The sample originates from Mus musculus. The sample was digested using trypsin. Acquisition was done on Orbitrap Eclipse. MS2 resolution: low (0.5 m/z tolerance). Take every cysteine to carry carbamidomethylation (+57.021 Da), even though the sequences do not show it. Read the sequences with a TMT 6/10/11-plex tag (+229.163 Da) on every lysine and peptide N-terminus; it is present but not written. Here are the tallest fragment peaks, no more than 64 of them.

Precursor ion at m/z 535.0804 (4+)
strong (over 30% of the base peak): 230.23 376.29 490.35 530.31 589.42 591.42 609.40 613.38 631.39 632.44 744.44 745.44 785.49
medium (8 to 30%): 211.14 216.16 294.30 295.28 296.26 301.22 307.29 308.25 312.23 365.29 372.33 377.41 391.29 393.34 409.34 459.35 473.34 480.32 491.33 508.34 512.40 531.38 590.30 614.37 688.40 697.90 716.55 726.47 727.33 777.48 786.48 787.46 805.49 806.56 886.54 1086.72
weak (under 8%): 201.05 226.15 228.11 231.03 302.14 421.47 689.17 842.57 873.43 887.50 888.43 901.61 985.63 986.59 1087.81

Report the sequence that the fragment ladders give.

Precursor m/z 535.0804, charge 4+, neutral mass 2136.292 Da.

y fragments, read from the C-terminus, starting with one water and one proton (19.018):
y1 376.29: +357.27 = K(+229.16)
y2 490.35: +114.06 = N
y3 589.42: +99.07 = V
y4 688.40: +98.98 = V
y5 785.49: +97.09 = P
y6 886.54: +101.05 = T
y7 985.63: +99.09 = V
y8 1086.72: +101.09 = T
Going from the last y ion to the whole peptide (MH+): 1050.58 = a gap, left open

b ions in order from the N-terminus, measured from a proton (1.007):
b1 301.22: +300.21 = A with the terminal +229.16
b2 372.33: +71.11 = A
b3 459.35: +87.02 = S
b4 530.31: +70.96 = A
b5 631.39: +101.08 = T
b6 744.44: +113.05 = L/I

Given the precursor mass, the b ion at 744.44 and the y ion at 1086.72 break bonds that are 307.15 apart: a gap, perhaps C(+57.02) + F, or C(+57.02) + M(+15.99)

Result: AASATL<gap 307.15>TVTPVVNK, incomplete where a mass is shown. Leu and Ile weigh the same, so both are written L.

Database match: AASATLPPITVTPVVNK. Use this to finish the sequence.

PPI weighs 307.190, for the gap of 307.15.
Whole peptide: calculated 2136.292 Da, measured 2136.292.

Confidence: very high, 99%
Fragment matches: 301.22 [b1], 372.33 [b2], 376.29 [y1], 377.41 [y1 iso1], 393.34 [y5++], 421.47 [b7++], 459.35 [b3], 473.34 [y2-NH3], 490.35 [y2], 491.33 [y2 iso1], 512.40 [b4-H2O], 530.31 [b4], 531.38 [b4 iso1], 589.42 [y3], 590.30 [y3 iso1], 613.38 [b5-H2O], 614.37 [b5-H2O iso1], 631.39 [b5], 632.44 [b5 iso1], 688.40 [y4], 697.90 [y11++], 716.55 [b13-H2O++ or a6], 726.47 [b6-H2O], 727.33 [b6-H2O iso1], 744.44 [b6], 745.44 [b6 iso1], 785.49 [y5], 786.48 [y5 iso1], 886.54 [y6], 887.50 [y6 iso1], 985.63 [y7], 1086.72 [y8], 1087.81 [y8 iso1]